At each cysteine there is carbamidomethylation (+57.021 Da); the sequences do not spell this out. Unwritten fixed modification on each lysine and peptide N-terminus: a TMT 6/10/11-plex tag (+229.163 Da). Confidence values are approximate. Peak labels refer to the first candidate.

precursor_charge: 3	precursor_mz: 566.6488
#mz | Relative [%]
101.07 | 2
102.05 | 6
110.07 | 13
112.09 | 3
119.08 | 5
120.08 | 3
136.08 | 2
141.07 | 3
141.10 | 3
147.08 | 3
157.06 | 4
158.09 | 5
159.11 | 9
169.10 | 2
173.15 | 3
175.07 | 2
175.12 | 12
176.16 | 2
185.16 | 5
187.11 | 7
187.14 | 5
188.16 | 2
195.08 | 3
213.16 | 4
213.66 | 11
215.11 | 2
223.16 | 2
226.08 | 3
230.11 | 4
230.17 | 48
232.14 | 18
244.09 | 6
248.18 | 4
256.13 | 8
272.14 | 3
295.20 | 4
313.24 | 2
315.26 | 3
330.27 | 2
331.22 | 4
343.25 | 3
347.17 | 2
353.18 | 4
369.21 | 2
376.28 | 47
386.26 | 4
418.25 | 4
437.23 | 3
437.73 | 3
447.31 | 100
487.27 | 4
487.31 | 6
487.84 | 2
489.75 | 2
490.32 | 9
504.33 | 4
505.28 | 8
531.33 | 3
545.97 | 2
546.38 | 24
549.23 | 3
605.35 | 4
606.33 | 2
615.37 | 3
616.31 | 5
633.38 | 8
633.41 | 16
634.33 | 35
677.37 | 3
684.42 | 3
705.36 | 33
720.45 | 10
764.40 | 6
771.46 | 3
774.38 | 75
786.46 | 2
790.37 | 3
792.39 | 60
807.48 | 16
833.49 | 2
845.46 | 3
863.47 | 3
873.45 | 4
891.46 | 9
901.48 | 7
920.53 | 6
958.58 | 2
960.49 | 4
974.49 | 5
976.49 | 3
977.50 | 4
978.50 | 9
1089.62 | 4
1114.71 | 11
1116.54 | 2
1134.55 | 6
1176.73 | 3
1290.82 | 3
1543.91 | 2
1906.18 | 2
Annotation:
y1	376.28
y2	447.31
y3	546.38
y4	633.41
y5	720.45
y6	807.48
b1	331.22
b2	418.25
b3	505.28
b4	634.33
b5	705.36
b6	792.39
b7	891.46
b8	978.50
b3-H2O	487.27
b4-H2O	616.31
b6-H2O	774.38
b7-H2O	873.45
b8-H2O	960.49
b10-H2O	1134.55
a4	606.33
a5	677.37
a6	764.40
a7	863.47
int SS-CO	147.08
int SS-H2O	157.06
int SV-CO	159.11
int SV-H2O	169.10
int SS	175.07
int SV	187.11
imm. E	102.05
whole tag	230.17
Match: TSSEASVSSSVAK
Reliability: firm, 99%
Elemental formula: C65[13C]8H126N16[15N]2O27; Monoisotopic mass: 1696.9249 Da; Share of listed intensity explained: 67%; Protein match: CDKN2A-interacting protein (CDKN2AIP, Q9NXV6); Location: 323-335; Protein's organism: Homo sapiens

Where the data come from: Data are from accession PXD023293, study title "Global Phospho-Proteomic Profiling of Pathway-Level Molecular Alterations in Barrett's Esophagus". The analysed material came from Homo sapiens. The sample: material: esophageal biopsy; multiplexed: Barrett's esophagus, paired adjacent normal and non-Barrett's control biopsies. Peptides were produced with trypsin as the protease. MS used: Q Exactive HF-X. Processing: isotope clusters collapsed and converted to charge 1; other peaks left as measured.